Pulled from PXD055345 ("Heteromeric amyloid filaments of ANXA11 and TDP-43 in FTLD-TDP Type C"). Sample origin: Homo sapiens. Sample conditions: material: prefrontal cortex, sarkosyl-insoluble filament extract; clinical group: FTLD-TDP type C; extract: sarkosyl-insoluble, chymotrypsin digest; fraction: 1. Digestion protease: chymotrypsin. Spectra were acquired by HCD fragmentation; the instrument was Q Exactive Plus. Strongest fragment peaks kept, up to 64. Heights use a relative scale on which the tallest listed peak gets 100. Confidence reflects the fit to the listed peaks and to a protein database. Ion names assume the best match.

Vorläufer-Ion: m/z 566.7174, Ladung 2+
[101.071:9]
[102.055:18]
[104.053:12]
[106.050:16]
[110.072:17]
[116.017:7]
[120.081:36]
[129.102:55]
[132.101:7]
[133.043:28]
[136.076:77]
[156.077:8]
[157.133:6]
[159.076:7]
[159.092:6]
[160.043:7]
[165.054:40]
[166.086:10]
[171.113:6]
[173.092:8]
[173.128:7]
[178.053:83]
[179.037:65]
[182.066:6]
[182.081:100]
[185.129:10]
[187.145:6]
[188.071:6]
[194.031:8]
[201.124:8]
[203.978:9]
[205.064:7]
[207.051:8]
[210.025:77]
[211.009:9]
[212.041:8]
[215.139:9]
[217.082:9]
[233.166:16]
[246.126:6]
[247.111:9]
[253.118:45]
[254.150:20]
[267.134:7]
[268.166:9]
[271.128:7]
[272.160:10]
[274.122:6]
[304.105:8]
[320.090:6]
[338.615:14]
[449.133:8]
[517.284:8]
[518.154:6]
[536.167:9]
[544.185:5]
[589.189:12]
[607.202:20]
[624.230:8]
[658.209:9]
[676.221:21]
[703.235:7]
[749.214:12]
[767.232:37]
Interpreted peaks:
mz,ion
182.08,y1 +Y
253.12,y2 +A
205.06,b2 +M[Oxidation]G
320.09,b3 +D
449.13,b4 +E
536.17,b5 +S
607.20,b6 +A
767.23,b7 +C[Carbamidomethyl]
518.15,b5-H2O
589.19,b6-H2O
703.24,b7-CH4SO
102.06,immonium E
104.05,immonium M
133.04,immonium C(cam)
136.08,immonium Y
Likeliest peptide: M[Oxidation]GDESAC[Carbamidomethyl]IAY - 0.99
Mods: oxidation on M1 and carbamidomethylation on C7
Chemical formula: C45H69N11O19S2
Calculated mass: 1131.4213 Da
Error: -0.9 ppm
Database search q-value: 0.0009
Source protein: Calcium/calmodulin-dependent protein kinase type II subunit alpha (CAMK2A, Q9UQM7)
Location: 422-431
Species: Homo sapiens